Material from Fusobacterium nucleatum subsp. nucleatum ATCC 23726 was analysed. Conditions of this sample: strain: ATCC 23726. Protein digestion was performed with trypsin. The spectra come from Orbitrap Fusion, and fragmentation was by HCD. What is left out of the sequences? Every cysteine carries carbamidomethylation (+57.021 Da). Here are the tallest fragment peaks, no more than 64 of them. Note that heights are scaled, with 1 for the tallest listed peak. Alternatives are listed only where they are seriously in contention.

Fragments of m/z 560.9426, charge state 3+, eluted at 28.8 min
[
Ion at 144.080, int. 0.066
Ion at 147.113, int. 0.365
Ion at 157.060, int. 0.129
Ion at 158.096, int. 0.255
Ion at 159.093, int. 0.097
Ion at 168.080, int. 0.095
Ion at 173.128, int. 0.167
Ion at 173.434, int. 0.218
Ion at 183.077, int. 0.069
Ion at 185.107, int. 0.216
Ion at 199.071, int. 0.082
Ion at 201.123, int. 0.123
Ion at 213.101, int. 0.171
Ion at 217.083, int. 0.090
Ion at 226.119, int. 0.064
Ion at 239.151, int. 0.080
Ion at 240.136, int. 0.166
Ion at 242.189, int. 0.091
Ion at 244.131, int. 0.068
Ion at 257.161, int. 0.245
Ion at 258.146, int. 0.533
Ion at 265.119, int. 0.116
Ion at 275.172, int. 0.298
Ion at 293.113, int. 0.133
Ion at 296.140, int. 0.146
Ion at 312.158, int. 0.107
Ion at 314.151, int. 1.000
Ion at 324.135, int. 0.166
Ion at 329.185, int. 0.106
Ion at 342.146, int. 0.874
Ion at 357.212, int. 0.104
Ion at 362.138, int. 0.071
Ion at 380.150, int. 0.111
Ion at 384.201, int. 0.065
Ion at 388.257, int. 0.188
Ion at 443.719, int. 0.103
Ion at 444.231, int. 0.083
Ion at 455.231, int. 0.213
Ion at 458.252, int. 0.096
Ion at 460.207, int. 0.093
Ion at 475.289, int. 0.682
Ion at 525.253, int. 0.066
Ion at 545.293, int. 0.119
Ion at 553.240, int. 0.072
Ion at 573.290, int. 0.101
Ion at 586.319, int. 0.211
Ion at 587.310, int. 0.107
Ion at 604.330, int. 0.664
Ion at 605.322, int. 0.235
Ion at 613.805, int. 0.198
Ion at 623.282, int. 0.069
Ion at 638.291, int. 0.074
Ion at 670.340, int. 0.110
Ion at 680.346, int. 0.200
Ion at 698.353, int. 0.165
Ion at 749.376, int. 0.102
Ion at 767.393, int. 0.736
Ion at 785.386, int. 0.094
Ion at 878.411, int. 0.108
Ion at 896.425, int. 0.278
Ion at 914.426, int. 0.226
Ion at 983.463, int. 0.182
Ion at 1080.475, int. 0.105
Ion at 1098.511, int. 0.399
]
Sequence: [Delta:H(2)C(2)]-EWLKDSEYESLQK (0.90)
Theoretical neutral mass: 1679.8043 Da | Precursor mass error: +1.0 ppm | Intensity explained: 76% | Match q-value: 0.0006 | Protein match: UDP-4-keto-6-deoxy-N-acetylglucosamine 4-aminotransferase (pseC, D5RFF7) | Precursor neutral mass: 1679.806 Da | Residues whose order the peaks leave open: E1-W2
Peak labels:
147.113,y1
159.093,imm(W)
173.128,int SL-CO
199.071,int SE-H2O
201.123,int SL
217.083,int SE
242.189,int LK
244.131,int KD
257.161,y2-H2O
258.146,y2-NH3
265.119,int EY-CO
275.172,y2
293.113,int EY
314.151,a2
324.135,b2-H2O
329.185,int SLQ
342.146,b2
357.212,int LKD
384.201,y6++
388.257,y3
455.231,b3
460.207,int KDSE
475.289,y4
586.319,y5-H2O
587.310,y5-NH3
604.330,y5
613.805,y10++
638.291,b10-H2O++
670.340,y11++
680.346,b5-H2O
698.353,b5
749.376,y6-H2O
767.393,y6
785.386,b6
896.425,y7
914.426,b7
983.463,y8
1080.475,y9-H2O
1098.511,y9